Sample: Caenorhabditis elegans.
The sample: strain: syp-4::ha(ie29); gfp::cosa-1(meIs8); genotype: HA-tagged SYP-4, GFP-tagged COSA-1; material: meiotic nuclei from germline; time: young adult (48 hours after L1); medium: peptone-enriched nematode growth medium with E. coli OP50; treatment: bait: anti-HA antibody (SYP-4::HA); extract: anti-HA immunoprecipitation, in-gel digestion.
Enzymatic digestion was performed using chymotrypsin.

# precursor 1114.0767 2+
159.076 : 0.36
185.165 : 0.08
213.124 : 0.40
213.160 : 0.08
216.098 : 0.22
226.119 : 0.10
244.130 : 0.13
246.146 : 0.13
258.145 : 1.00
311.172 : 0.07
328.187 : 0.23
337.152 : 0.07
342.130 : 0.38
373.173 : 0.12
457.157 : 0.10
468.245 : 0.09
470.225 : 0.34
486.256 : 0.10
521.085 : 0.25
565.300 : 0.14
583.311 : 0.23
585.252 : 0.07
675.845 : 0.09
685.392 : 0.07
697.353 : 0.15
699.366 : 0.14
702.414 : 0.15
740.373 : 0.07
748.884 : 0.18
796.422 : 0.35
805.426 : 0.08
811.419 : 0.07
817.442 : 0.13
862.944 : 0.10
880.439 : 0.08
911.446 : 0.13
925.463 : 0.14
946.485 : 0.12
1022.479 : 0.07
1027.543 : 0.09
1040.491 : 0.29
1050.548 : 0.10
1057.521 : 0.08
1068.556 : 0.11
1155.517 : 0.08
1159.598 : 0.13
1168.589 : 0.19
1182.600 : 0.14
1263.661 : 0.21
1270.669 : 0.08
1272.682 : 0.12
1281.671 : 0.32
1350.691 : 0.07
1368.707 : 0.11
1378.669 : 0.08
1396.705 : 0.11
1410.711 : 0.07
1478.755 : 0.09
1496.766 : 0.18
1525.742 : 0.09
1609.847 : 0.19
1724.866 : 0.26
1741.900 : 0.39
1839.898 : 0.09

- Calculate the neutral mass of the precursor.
  2226.139 Da = 2 × (m/z − 1.00728).

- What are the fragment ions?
  m/z 246.146: y(2)
m/z 702.414: y(6)
m/z 817.442: y(7)
m/z 946.485: y(8)
m/z 1159.598: y(10)
m/z 1272.682: y(11)
m/z 1741.900: y(15)
m/z 159.076: b(2)
m/z 258.145: b(3)
m/z 486.256: b(5)
m/z 583.311: b(6)
m/z 1068.556: b(10)
m/z 1182.600: b(11)
m/z 1281.671: b(12)
m/z 1410.711: b(13)
m/z 1525.742: b(14)
m/z 685.392: y(6)-NH3
m/z 1027.543: y(9)-H2O
m/z 1724.866: y(15)-NH3
m/z 862.944: y(15)-NH3++
m/z 1839.898: y(16)-NH3
m/z 468.245: b(5)-H2O
m/z 565.300: b(6)-H2O
m/z 1050.548: b(10)-H2O
m/z 1263.661: b(12)-H2O
m/z 697.353: b(13)-NH3++
m/z 185.165: int(VI-CO)
m/z 213.160: int(VI)
m/z 216.098: int(SQ)
m/z 244.130: int(DK)
m/z 328.187: int(VID)
m/z 342.130: int(DPE)
m/z 373.173: int(EDK)
m/z 457.157: int(DPED)
m/z 470.225: int(PEDK)

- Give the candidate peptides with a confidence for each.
  SAVIDPEDKLNVEDKLSQIN
Confidence: secure
Runners-up: none found